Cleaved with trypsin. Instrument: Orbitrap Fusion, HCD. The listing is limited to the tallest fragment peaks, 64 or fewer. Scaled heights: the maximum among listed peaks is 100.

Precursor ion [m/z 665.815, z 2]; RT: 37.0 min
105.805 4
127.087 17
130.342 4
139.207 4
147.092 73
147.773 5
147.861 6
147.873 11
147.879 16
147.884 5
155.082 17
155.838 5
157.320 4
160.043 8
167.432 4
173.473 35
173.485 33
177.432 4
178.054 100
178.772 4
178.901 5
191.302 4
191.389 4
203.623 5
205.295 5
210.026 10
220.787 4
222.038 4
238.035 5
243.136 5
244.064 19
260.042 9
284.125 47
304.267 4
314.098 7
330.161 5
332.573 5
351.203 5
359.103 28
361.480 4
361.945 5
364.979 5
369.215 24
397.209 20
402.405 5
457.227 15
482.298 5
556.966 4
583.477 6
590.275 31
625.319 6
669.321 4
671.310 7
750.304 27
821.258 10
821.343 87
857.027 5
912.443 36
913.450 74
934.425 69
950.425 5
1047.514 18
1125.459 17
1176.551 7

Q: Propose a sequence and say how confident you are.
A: GPEIIAC[+57.0215]PTC[+57.0215]GR (99%)

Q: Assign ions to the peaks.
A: 127.087 -> a2, 155.082 -> b2, 284.125 -> b3, 369.215 -> a4, 397.209 -> b4, 590.275 -> y5, 750.304 -> y6, 821.343 -> y7, 934.425 -> y8, 1047.514 -> y9, 1176.551 -> y10

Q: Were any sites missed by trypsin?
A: No, none.

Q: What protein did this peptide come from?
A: 4-hydroxy-3-methylbut-2-en-1-yl diphosphate synthase (flavodoxin) (ispG, Q72CD9), residues 283 to 294.

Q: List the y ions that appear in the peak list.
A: y5, y6, y7, y8, y9 and y10.

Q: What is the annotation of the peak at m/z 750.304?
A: The signal at m/z 750.304 corresponds to y6, namely the last 6 residues (CPTCGR), charge 1+.